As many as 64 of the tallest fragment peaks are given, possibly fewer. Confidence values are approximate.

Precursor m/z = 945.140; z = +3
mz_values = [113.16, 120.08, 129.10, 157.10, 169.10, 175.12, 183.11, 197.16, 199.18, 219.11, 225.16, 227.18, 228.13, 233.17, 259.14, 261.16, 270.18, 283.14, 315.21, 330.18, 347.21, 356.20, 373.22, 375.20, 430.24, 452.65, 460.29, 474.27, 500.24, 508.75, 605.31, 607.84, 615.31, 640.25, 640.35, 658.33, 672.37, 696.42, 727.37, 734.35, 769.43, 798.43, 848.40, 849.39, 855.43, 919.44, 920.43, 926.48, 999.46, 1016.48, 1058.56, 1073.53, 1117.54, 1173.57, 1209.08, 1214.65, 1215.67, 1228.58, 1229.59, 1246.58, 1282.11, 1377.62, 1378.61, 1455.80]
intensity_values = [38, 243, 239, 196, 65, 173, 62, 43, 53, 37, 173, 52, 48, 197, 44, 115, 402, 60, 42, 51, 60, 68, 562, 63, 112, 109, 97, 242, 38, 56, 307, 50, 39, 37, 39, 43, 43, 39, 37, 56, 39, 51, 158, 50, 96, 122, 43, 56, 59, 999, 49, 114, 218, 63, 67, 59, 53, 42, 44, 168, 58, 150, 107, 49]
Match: GVLFASGQNLARQ(+0.98)LMETPANEMTPTR
Posterior probability: 60%
Other candidates: GVLFASGQNLARQLMETPANEMTPTR via the M+1 peak, 25%; GVLFASGQN(+0.98)LARQLMETPANEMTPTR, 5%; GVLFASGQ(+0.98)NLARQLMETPANEMTPTR, 5%
Observed mass: 2832.398 Da
Fragment ions, assuming the first:
  1016.48 y9+
  373.22 y3+
  270.18 b3+
  605.31 y5+
  120.08 imm. F
  474.27 y4+
  129.10 a2+
  1117.54 y10+
  233.17 internal-LF-CO
  157.10 b2+
  175.12 y1+
  1246.58 y11+
  848.40 y7+
  1377.62 y12+
  919.44 y8+
  261.16 internal-LF
  356.20 y3-NH3+
  1209.08 y22++
  169.10 internal-PA
  1173.57 y21++
  283.14 internal-PAN
  999.46 y9-NH3+
  1214.65 b12+
  508.75 y9++
  734.35 y6+
  607.84 b12++
  1058.56 b11+
  228.13 internal-NL
  1229.59 y11-H2O+ isotope
  259.14 y2-NH3+
  672.37 b13++
  1228.58 y11-H2O+
  500.24 y9-NH3++
  219.11 internal-FA

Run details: In terms of species, the sample is from Homo sapiens. Proteins were cut into peptides with trypsin. Fragmented using HCD.